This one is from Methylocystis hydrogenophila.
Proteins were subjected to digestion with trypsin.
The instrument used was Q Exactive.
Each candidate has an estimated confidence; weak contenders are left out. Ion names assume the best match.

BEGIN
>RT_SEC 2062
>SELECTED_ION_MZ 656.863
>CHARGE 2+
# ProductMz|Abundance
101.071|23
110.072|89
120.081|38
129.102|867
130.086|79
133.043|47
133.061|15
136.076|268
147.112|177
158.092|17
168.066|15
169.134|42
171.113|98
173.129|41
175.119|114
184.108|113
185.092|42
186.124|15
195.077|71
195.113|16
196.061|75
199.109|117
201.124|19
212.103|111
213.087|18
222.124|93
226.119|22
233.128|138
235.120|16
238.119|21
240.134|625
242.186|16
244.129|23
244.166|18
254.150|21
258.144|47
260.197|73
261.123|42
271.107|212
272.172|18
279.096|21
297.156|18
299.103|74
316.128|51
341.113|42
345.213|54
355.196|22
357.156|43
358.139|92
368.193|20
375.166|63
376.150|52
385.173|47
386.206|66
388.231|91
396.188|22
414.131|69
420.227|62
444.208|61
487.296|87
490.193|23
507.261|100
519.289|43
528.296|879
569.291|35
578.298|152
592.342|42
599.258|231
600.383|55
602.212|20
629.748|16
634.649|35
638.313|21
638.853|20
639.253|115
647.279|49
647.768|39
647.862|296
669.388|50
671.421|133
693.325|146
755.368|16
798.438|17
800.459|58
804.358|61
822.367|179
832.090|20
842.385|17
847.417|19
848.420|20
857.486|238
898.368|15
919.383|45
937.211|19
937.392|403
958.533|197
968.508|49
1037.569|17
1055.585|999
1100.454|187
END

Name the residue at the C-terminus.
Arginine [R].

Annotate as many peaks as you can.
175.119 y1, 388.231 y4, 487.296 y5, 600.383 y6, 671.421 y7, 800.459 y8, 857.486 y9, 958.533 y10, 1055.585 y11, 528.296 y11^2, 592.342 y12^2, 258.144 b2, 355.196 b3, 158.092 y1-17, 1037.569 y11-18, 519.289 y11-18^2, 240.134 b2-18, 647.862 parent-18^2, 385.173 int(PTGE), 569.291 int(PTGEAL)

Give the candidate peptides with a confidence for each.
1. EKPTGEALVGGVR (confidence 99%)